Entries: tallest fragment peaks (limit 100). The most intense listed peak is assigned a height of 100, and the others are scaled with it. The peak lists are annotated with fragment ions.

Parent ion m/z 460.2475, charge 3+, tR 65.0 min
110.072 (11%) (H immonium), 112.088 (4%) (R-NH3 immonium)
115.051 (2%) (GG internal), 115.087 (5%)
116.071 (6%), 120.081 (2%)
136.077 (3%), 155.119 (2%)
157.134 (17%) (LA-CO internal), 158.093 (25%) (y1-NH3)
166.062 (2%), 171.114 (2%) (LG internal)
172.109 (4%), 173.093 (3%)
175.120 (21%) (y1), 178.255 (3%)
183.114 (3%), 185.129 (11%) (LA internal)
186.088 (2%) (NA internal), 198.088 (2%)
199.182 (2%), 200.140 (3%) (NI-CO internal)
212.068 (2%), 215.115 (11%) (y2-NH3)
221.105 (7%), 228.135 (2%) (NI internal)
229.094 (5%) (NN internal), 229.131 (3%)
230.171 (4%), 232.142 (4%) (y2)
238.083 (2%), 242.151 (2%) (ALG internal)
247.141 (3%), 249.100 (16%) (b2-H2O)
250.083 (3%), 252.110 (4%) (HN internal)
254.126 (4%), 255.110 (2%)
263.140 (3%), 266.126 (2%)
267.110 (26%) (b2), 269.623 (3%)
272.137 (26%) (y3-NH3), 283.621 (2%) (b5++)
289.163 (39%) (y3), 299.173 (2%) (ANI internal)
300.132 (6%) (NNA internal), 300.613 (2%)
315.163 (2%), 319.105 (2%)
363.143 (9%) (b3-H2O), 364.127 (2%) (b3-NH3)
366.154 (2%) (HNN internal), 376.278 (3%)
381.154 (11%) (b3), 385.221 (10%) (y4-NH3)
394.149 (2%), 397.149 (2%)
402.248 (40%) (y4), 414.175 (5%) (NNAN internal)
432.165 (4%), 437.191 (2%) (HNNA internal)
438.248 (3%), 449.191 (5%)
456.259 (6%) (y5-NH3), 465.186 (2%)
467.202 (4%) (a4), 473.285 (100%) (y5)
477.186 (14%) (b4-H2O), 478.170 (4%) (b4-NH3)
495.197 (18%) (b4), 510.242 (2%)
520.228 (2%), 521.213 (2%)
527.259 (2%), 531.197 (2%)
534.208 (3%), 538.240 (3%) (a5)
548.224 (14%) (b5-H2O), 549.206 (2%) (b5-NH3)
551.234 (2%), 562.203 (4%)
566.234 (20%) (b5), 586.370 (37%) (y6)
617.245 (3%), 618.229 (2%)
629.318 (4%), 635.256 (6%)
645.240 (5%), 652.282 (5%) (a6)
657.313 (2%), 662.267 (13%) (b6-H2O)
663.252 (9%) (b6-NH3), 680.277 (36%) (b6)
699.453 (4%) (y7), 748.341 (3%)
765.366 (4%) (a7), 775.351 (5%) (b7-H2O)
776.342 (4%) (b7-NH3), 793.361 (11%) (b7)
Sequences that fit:
1) EHNNANILALGGR - almost certain, 99%
Mods: none | Explained intensity: 82% | Backbone bonds with an ion: 11 of 12 | From protein: Sugar-phosphate isomerase, RpiB/LacA/LacB family (Dhaf_4828, B8FZ71) | Measured neutral mass: 1377.721 Da | Order not fixed by the main ion series: E1-H2

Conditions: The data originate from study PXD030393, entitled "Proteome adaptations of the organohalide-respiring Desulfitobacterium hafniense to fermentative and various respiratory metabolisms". The sample is from Desulfitobacterium hafniense DCB-2. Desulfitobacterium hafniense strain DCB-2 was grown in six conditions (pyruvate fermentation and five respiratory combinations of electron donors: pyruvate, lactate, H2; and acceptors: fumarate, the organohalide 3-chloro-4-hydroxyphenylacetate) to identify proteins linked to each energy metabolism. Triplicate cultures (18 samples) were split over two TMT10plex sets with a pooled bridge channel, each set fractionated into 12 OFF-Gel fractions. Conditions of this sample: strain: DCB-2; material: cells; extract: OFF-Gel peptide fraction; fraction: 08. The proteins had been digested by trypsin. Mass spectrometer: Orbitrap Fusion Lumos. Fragmentation method: HCD.